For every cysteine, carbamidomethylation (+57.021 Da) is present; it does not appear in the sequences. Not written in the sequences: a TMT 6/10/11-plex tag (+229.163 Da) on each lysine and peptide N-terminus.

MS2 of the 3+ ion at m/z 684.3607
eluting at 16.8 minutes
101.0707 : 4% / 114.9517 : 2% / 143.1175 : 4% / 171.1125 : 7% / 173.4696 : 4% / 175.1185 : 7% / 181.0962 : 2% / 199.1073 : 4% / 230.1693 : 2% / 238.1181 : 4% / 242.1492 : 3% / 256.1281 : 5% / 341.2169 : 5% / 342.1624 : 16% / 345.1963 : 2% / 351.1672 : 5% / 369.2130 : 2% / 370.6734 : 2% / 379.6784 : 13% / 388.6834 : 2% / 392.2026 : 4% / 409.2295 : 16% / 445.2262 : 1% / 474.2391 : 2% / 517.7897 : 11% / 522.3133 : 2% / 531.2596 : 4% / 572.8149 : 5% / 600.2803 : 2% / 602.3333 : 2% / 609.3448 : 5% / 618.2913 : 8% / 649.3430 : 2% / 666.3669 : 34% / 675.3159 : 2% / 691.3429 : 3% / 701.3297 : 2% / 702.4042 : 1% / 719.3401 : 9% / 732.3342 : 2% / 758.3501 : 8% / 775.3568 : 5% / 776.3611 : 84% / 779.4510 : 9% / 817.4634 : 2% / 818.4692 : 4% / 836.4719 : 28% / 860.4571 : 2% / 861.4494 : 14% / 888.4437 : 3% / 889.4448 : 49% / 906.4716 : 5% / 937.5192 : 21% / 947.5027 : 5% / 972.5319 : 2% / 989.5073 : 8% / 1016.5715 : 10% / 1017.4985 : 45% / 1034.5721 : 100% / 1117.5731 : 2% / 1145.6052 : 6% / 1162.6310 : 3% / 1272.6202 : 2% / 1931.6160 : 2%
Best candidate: DEGSTGLQPTGIGSLPHR 99%
Modifications: only the fixed ones | Matched intensity: 85% | Cleavages seen: 16 of 17 | Protein match: Putative regulator of chromosome condensation protein (CTHT_0044600, G0S954) | Protein positions: 404-421 | Organism: Chaetomium thermophilum | Residues the ladder does not order: P16-H17
Ions assigned: y1 175.1185 | y3 409.2295 | y4 522.3133 | y5 609.3448 | y6 666.3669 | y7 779.4510 | y8 836.4719 | y9 937.5192 | y10 1034.5721 | y10(2+) 517.7897 | y11 1162.6310 | b1 345.1963 | b2 474.2391 | b3 531.2596 | b4 618.2913 | b5 719.3401 | b6 776.3611 | b7 889.4448 | b8 1017.4985 | b11 1272.6202 | y3-17 392.2026 | y6-17 649.3430 | y8-18 818.4692 | y11-17 1145.6052 | y11-18(2+) 572.8149 | b4-18 600.2803 | b5-18 701.3297 | b6-18 758.3501 | a5 691.3429 | a7 861.4494 | a8 989.5073 | int. GL-28 143.1175 | int. GL 171.1125 | int. PT-18 181.0962 | int. PT 199.1073 | int. PTG-18 238.1181 | int. LQ 242.1492 | int. PTG 256.1281 | int. PTGI 369.2130 | imm. Q 101.0707 | tag ion 230.1693

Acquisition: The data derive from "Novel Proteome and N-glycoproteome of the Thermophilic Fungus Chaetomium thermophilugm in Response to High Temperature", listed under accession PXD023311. The sample under study is from Thermochaetoides thermophila. The sample: strain: CGMCC 3.17990; material: mycelium; medium: CCM medium; time: 3 days growth; temperature: 30, 50 and 55 °C mixed in one TMT set; fraction: 13. Proteins were subjected to digestion with trypsin. Spectra were recorded on Q Exactive Plus using HCD fragmentation.